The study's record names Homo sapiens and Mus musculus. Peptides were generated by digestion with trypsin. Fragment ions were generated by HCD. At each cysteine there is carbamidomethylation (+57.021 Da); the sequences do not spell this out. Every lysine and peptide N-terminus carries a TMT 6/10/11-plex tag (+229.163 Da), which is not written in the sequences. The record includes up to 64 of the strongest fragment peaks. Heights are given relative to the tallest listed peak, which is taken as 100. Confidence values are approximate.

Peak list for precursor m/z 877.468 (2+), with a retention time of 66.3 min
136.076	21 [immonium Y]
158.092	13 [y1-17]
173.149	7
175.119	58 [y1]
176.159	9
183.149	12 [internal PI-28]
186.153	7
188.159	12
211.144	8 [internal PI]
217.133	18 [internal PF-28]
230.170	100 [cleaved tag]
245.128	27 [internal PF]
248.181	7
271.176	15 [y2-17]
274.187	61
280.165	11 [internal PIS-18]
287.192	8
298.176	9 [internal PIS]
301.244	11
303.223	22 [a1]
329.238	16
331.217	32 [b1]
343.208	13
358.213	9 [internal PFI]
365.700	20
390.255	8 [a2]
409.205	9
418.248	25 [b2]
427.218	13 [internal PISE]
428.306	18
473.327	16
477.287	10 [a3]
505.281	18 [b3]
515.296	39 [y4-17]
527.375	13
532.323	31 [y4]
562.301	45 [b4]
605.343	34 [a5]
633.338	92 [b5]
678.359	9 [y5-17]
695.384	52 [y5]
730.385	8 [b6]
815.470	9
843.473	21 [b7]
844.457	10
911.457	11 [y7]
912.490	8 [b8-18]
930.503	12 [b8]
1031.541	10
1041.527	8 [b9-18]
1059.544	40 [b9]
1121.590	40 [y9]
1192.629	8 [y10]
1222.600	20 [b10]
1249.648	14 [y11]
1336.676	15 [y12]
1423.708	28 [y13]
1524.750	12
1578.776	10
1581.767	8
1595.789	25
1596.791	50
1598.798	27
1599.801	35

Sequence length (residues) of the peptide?
The peptide has 14 residues.

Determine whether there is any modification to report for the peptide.
None to report.

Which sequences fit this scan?
1. TSSGAPISEYPFIR, 99%

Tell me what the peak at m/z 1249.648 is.
The peak at m/z 1249.648 is assigned to y11, which represents the last 11 residues (GAPISEYPFIR), charge 1+.

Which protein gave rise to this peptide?
Disco-interacting protein 2 homolog C (DIP2C, Q9Y2E4, Homo sapiens), residues 761 to 774 (not unique: other genes encoding it, 1).

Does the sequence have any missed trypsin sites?
It has none.

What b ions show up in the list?
b1, b2, b3, b4, b5, b6, b7, b8, b9 and b10.